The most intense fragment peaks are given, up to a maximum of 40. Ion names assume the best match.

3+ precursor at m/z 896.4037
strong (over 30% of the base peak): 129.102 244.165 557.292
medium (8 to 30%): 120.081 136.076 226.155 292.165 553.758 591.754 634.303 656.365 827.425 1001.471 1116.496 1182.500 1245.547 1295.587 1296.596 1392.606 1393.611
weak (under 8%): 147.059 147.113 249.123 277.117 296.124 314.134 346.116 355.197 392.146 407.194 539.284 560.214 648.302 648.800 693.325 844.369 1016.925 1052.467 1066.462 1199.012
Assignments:
120.081	imm(F)
129.102	y1-H2O+
136.076	imm(Y)
147.113	y1+
226.155	y2-H2O+
244.165	y2+
249.123	internal-FE-CO
277.117	internal-FE
292.165	b2+
296.124	internal-PSE-H2O
314.134	internal-PSE
346.116	internal-C(+71.04)GN
355.197	y3-H2O+
392.146	internal-FED
407.194	b3+
539.284	y5-H2O+
557.292	y5+
591.754	b10++
648.302	b11++
648.800	b11++ isotope
656.365	y6+
693.325	b6+
827.425	y8+
1001.471	y9+
1116.496	y10+
1182.500	b10+
1245.547	y11+
1295.587	b11+
1296.596	b11+ isotope
1392.606	y12+
1393.611	y12+ isotope
Candidates, best first:
* YKDSAQKDDMIFEDC(+71.04)GNVPSEPK, probability 90%
Calculated mass: 2686.1891 Da; Precursor error: +0.1 ppm; Matched intensity: 88%; From protein: Sodium/potassium-transporting ATPase subunit beta-1 (Atp1b1, P14094); Protein's organism: Mus musculus; Precursor neutral mass: 2686.189 Da

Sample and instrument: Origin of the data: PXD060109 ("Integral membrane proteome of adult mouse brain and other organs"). Organism of origin: Mus musculus. Experimental condition: genotype: wild type; material: intestine; extract: integral membrane fraction (carbonate-extracted); time: adult. Peptides were generated by digestion with trypsin.